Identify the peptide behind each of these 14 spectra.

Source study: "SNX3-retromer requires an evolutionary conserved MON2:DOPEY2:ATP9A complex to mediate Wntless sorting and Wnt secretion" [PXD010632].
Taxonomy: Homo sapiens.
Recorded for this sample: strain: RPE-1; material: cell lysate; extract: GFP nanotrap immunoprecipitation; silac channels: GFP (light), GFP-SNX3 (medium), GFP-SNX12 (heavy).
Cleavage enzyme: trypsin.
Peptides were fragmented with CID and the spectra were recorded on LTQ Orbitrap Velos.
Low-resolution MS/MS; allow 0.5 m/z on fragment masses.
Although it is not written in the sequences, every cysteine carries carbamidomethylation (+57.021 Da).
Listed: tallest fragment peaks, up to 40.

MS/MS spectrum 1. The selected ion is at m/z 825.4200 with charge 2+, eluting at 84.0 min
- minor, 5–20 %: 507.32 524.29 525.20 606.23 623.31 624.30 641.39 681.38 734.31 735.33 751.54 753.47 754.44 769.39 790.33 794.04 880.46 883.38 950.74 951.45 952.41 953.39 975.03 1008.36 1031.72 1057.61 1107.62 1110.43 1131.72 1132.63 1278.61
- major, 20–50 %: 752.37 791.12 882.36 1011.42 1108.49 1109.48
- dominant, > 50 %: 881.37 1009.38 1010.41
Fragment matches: 524.29 [b6-H2O], 623.31 [b7-H2O], 624.30 [b7-NH3], 641.39 [b7], 752.37 [b9-NH3], 753.47 [b9-NH3 iso1], 769.39 [b9], 881.37 [y8], 882.36 [y8 iso1], 952.41 [y9], 953.39 [y9 iso1], 1009.38 [y10], 1010.41 [y10 iso1], 1108.49 [y11], 1109.48 [y11 iso1], 1278.61 [y13]
Putative peptide: NVGTGLVGAPACGDVMK[+4.0251] (0.90)

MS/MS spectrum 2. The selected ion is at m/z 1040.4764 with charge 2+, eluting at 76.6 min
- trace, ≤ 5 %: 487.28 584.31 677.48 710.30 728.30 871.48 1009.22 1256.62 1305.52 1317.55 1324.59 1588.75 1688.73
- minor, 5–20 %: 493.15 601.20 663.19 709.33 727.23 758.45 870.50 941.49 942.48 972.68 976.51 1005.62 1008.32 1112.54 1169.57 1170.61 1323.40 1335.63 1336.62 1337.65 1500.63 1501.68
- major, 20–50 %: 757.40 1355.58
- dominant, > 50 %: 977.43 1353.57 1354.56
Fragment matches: 487.28 [y5], 493.15 [b4], 584.31 [y6-NH3], 601.20 [y6], 677.48 [y15^2], 709.33 [b6-H2O], 710.30 [b6-H2O iso1], 727.23 [b6], 728.30 [b6 iso1], 757.40 [y8], 758.45 [y8 iso1], 870.50 [y9], 871.48 [y9 iso1], 941.49 [y10], 942.48 [y10 iso1], 1008.32 [b10-NH3], 1009.22 [b10-NH3 iso1], 1112.54 [y12], 1169.57 [y13], 1170.61 [y13 iso1], 1256.62 [y14], 1305.52 [b13-H2O], 1323.40 [b13], 1324.59 [b13 iso1], 1335.63 [y15-H2O], 1336.62 [y15-NH3], 1337.65 [y15-NH3 iso1], 1353.57 [y15], 1354.56 [y15 iso1], 1500.63 [y16], 1501.68 [y16 iso1], 1688.73 [y18]
Putative peptide: M[+15.9949]EDTSFPSGGNAIGVNSASSK[+8.0142] (0.99)

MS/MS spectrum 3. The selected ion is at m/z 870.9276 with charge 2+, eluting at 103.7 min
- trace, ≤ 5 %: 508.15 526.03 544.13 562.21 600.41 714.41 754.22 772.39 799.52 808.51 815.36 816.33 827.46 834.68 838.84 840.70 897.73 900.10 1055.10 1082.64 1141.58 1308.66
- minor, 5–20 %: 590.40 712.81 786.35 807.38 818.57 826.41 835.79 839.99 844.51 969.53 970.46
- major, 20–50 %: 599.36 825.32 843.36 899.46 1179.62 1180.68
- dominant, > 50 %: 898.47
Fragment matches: 544.13 [b5-H2O], 562.21 [b5], 590.40 [y11^2], 599.36 [y5], 600.41 [y5 iso1], 714.41 [y6], 754.22 [b7-H2O], 772.39 [b7], 815.36 [a8], 825.32 [b8-H2O], 826.41 [b8-H2O iso1], 843.36 [b8], 844.51 [b8 iso1], 898.47 [y8], 899.46 [y8 iso1], 969.53 [y9], 970.46 [y9 iso1], 1082.64 [y10], 1179.62 [y11], 1180.68 [y11 iso1], 1308.66 [y12]
Putative peptide: ESSEEPLAPSDPFSLK[+8.0142] (0.90)

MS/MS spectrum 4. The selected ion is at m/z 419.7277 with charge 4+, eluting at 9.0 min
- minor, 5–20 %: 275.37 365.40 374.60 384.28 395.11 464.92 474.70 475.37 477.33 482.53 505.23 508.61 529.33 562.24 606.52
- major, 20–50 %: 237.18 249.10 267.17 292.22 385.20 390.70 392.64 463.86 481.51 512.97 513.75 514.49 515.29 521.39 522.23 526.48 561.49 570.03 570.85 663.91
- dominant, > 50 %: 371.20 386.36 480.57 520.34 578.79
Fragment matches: 237.18 [b2], 292.22 [y2], 386.36 [b10^3], 512.97 [b9-H2O^2], 520.34 [y4], 521.39 [y4 iso1], 526.48 [y13^3], 578.79 [b10^2], 606.52 [y10^2], 663.91 [y11^2]
Putative peptide: VHLDK[+8.0142]AQQNNVEHK[+8.0142] (0.99)

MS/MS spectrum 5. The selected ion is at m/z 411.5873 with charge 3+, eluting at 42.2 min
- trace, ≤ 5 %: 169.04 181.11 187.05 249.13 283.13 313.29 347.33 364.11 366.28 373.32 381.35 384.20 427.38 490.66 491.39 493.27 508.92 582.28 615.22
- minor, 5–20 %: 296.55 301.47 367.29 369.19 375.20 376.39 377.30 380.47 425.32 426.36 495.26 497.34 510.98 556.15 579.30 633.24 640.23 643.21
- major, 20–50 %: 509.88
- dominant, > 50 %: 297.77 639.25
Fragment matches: 181.11 [y1], 187.05 [a2], 297.77 [y5^2], 313.29 [y2], 426.36 [y3], 427.38 [y3 iso1], 497.34 [y4], 509.88 [y8^2], 639.25 [b5], 640.23 [b5 iso1]
Putative peptide: DVFR[+6.0201]DPALK[+4.0251]R[+6.0201] (0.99)

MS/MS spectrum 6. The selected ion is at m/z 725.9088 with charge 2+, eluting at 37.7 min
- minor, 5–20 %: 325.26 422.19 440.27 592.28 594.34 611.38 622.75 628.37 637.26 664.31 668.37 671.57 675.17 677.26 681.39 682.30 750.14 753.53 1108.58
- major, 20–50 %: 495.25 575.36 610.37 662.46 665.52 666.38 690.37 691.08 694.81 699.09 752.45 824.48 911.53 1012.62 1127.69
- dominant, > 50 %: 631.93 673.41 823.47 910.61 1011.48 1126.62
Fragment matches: 325.26 [y3 or b3], 422.19 [b4-H2O], 440.27 [b4], 495.25 [y5], 592.28 [b13^2], 594.34 [y6], 610.37 [b6-H2O], 628.37 [b6], 631.93 [y13^2], 665.52 [y7], 681.39 [b7-H2O], 699.09 [b7], 752.45 [y8], 753.53 [y8 iso1], 823.47 [y9], 824.48 [y9 iso1], 910.61 [y10], 911.53 [y10 iso1], 1011.48 [y11], 1012.62 [y11 iso1], 1108.58 [b12-H2O or y12-H2O], 1126.62 [y12], 1127.69 [y12 iso1]
Putative peptide: TSK[+8.0142]DTSASAVAVGLK[+8.0142] (0.99)

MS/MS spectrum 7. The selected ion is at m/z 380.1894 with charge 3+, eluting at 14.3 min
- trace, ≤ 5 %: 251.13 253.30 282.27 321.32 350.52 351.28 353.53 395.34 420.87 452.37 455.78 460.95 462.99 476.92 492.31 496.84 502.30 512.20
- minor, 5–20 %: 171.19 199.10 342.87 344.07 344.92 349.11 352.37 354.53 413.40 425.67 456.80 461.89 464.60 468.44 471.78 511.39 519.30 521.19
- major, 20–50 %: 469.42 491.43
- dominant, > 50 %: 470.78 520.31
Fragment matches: 171.19 [a2], 199.10 [b2], 282.27 [y2], 413.40 [y6^2], 461.89 [y7-H2O^2], 470.78 [y7^2], 511.39 [y8-H2O^2], 520.31 [y8^2]
Putative peptide: VVDHYENPR[+10.0083] (0.90)

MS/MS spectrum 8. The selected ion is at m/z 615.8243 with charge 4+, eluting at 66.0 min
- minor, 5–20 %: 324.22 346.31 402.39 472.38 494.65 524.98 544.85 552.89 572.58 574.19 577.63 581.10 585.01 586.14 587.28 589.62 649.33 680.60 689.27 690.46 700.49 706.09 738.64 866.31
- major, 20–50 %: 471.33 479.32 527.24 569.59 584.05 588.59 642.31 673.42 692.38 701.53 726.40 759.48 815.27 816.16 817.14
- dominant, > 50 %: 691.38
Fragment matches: 346.31 [y6^2], 479.32 [y4], 673.42 [y6-H2O], 691.38 [y6], 692.38 [y6 iso1], 701.53 [y12^2], 726.40 [y19^3]
Putative peptide: AIVHDNK[+8.0142]DGTYAVTYIPDK[+8.0142]TGR[+10.0083] (0.85); alternatively something else (0.15)

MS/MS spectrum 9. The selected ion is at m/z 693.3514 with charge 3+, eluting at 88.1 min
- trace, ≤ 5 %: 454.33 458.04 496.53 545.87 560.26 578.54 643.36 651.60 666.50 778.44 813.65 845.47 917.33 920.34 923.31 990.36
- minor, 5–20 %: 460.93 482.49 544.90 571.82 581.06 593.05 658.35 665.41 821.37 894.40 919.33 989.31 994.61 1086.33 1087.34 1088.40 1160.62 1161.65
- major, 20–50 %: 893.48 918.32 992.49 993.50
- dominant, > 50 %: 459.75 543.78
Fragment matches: 454.33 [b4], 459.75 [y8^2], 543.78 [y10^2], 581.06 [b12^2], 593.05 [y11^2], 665.41 [b7], 778.44 [b8], 821.37 [y7], 893.48 [b9], 894.40 [b9 iso1], 918.32 [y8], 919.33 [y8 iso1], 989.31 [y9], 990.36 [y9 iso1], 992.49 [b10], 993.50 [b10 iso1], 1086.33 [y10], 1087.34 [y10 iso1], 1160.62 [b12], 1161.65 [b12 iso1]
Putative peptide: K[+8.0142]GFIGPGIDVPAPDM[+15.9949]STGER[+10.0083] (0.90)

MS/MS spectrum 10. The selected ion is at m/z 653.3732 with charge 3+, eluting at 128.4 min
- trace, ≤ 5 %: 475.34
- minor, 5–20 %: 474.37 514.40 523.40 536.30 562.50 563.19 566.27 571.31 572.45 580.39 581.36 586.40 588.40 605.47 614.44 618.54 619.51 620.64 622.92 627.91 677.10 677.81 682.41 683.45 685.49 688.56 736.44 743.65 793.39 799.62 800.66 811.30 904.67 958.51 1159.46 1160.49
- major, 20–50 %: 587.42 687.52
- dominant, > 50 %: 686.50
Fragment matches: 474.37 [y4], 475.34 [y4 iso1], 514.40 [b8-H2O^2], 523.40 [b8^2], 536.30 [b4-H2O], 571.31 [b9-H2O^2], 580.39 [b9^2], 587.42 [y5], 588.40 [y5 iso1], 627.91 [b10-H2O^2], 682.41 [b5], 683.45 [b5 iso1], 686.50 [y6], 687.52 [y6 iso1], 793.39 [b6-H2O], 799.62 [y7], 800.66 [y7 iso1], 811.30 [b6], 904.67 [b15^2], 958.51 [b7], 1159.46 [b9], 1160.49 [b9 iso1]
Putative peptide: EDR[+6.0201]FQEFSNIVIPLIK[+4.0251] (0.99)

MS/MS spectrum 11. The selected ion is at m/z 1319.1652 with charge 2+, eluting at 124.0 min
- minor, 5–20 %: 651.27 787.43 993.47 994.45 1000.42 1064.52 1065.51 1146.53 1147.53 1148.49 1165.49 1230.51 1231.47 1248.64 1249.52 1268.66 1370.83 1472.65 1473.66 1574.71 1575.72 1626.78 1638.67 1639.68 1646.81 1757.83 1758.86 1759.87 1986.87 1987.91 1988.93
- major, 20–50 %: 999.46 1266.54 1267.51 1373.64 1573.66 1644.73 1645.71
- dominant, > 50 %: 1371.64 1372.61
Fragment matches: 651.27 [b6], 787.43 [y7], 993.47 [b9], 994.45 [b9 iso1], 999.46 [y9], 1000.42 [y9 iso1], 1064.52 [b10], 1065.51 [b10 iso1], 1146.53 [y10], 1147.53 [b11-H2O], 1165.49 [b11], 1248.64 [b12-H2O], 1266.54 [b12], 1267.51 [b12 iso1], 1371.64 [y12], 1372.61 [y12 iso1], 1472.65 [y13], 1573.66 [y14], 1574.71 [y14 iso1], 1626.78 [y15-H2O], 1638.67 [b15], 1644.73 [y15], 1645.71 [y15 iso1], 1757.83 [y16], 1758.86 [y16 iso1], 1986.87 [y18], 1987.91 [y18 iso1]
Putative peptide: GHNGWVTQIATTPQFPDMILSASR[+10.0083] (0.90)

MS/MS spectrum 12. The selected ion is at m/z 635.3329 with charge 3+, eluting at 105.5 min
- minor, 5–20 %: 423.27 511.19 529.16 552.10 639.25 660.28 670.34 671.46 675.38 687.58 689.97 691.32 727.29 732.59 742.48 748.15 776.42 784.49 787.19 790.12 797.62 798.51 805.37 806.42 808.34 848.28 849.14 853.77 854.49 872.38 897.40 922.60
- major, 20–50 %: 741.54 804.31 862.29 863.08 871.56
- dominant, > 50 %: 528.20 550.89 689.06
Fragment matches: 423.27 [y3], 511.19 [b4-NH3], 528.20 [b4], 529.16 [b4 iso1], 550.89 [y8^2], 639.25 [y5], 675.38 [b5], 689.06 [y10^2], 741.54 [b11^2], 776.42 [a6], 784.49 [y6-NH3], 790.12 [y12^2], 804.31 [b6], 805.37 [b6 iso1], 862.29 [b13^2 or y13-H2O^2], 871.56 [y13^2]
Putative peptide: R[+6.0201]YSDFEWLR[+6.0201]SELER[+6.0201] (0.99)

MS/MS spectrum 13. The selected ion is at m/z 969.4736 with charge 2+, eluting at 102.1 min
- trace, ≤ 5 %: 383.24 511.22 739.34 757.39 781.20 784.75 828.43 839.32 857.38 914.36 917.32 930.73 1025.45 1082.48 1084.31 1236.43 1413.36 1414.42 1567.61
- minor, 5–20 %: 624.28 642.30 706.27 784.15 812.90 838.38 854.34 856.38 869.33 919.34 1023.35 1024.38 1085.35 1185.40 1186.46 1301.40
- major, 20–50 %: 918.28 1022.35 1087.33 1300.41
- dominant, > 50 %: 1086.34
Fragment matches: 511.22 [b6-H2O], 624.28 [b7-H2O], 642.30 [b7], 739.34 [b8-H2O], 757.39 [b8], 828.43 [a9], 838.38 [b9-H2O], 839.32 [b9-H2O iso1], 856.38 [b9], 857.38 [b9 iso1], 914.36 [y8], 1082.48 [y10], 1236.43 [b13]
Putative peptide: GFIGPGIDVPAPDM[+15.9949]STGER[+6.0201] (0.90)

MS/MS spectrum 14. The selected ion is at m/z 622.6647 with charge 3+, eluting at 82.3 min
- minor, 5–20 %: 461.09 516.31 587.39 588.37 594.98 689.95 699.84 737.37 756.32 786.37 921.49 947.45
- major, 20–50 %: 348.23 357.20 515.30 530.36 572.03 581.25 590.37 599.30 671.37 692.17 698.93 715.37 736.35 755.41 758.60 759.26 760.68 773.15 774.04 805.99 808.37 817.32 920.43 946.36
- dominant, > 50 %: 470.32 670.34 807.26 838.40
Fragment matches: 357.20 [y3], 470.32 [y4], 530.36 [y9^2], 581.25 [y5-H2O], 599.30 [y5], 670.34 [y6], 671.37 [y6 iso1], 689.95 [b12-H2O^2], 698.93 [b12^2], 736.35 [b6], 737.37 [b6 iso1], 755.41 [b13^2], 805.99 [b14^2], 807.26 [b7], 808.37 [b7 iso1], 817.32 [y7], 920.43 [b8], 921.49 [b8 iso1], 946.36 [y8], 947.45 [y8 iso1]
Putative peptide: K[+8.0142]TQEQLALEM[+15.9949]AELTAR[+10.0083] (0.99)